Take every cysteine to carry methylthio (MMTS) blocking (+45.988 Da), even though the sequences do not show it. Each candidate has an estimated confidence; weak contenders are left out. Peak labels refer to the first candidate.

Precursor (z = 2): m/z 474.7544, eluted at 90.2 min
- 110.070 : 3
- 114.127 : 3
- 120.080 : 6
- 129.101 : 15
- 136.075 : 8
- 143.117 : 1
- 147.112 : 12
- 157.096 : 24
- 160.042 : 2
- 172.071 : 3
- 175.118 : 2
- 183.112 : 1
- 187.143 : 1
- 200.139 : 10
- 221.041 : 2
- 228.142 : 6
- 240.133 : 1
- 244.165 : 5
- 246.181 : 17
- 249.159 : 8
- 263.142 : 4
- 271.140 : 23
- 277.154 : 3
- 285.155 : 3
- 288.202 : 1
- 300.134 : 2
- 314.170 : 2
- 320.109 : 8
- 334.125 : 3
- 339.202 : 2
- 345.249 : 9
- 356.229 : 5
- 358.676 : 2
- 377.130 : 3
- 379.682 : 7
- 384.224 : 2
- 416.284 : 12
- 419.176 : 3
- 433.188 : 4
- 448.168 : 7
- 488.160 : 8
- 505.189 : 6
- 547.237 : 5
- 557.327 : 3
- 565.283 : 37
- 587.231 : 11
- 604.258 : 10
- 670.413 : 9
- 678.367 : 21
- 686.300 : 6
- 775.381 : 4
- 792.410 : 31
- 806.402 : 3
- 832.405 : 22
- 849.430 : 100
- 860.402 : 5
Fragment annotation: y1 (147.112), y2 (246.181), y3 (345.249), y4 (416.284), y5 (565.283), y6 (678.367), y7 (792.410), y8 (849.430), b2 (157.096), b3 (271.140), b4 (384.224), b6 (604.258), y7-NH3 (775.381), y8-NH3 (832.405), b6-NH3 (587.231), b7-NH3 (686.300), a2 (129.101), a4 (356.229), internal GN (172.071), internal CA (221.041), internal GNL (285.155), internal CAV (320.109), internal LCA (334.125), internal NLC (377.130), internal CAVV (419.176), internal NLCA (448.168)
Proposed sequence: VGNLCAVVK
Probability: 99%
Other candidates: none found
Explained intensity: 76%; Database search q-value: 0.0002; Source protein: Aspartate aminotransferase (HPBE_LOCUS6469, A0A183FI07); Neutral mass: 947.494 Da; Order taken from the database: none

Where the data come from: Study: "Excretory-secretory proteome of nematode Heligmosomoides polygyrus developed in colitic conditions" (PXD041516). The sample was prepared from Heligmosomoides polygyrus bakeri. Sample conditions: material: excretory-secretory products; time: L4 stage (6 days post infection). Peptides were generated by digestion with trypsin. The spectra were recorded on LTQ Orbitrap Elite.